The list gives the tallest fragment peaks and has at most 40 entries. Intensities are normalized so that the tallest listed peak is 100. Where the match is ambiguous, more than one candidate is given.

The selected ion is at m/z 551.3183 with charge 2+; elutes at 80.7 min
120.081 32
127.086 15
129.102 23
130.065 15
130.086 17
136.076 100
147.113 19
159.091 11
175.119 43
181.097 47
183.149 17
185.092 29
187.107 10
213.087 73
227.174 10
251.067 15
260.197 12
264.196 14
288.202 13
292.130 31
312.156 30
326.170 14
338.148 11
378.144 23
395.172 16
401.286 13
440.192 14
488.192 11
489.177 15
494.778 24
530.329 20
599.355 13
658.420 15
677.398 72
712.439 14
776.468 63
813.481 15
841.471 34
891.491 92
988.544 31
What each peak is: 120.08 [F immonium]; 175.12 [y1]; 183.15 [a2]; 288.20 [y2]; 312.16 [internal PDV]; 326.17 [b3]; 401.29 [y3]; 494.78 [y8++]; 530.33 [y4]; 677.40 [y5]; 776.47 [y6]; 891.49 [y7]; 988.54 [y8]
Sequence: LPDVFEIIR (secure)
Modified residues: none; Matched intensity: 43%; Source protein: Importin N-terminal domain-containing protein (PTSG_11579, F2TW87); Location: 499-507; Taxon: Salpingoeca rosetta; Residues the ladder does not order: none

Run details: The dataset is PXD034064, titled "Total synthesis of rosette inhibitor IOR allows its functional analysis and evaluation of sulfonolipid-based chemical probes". Protease used: trypsin.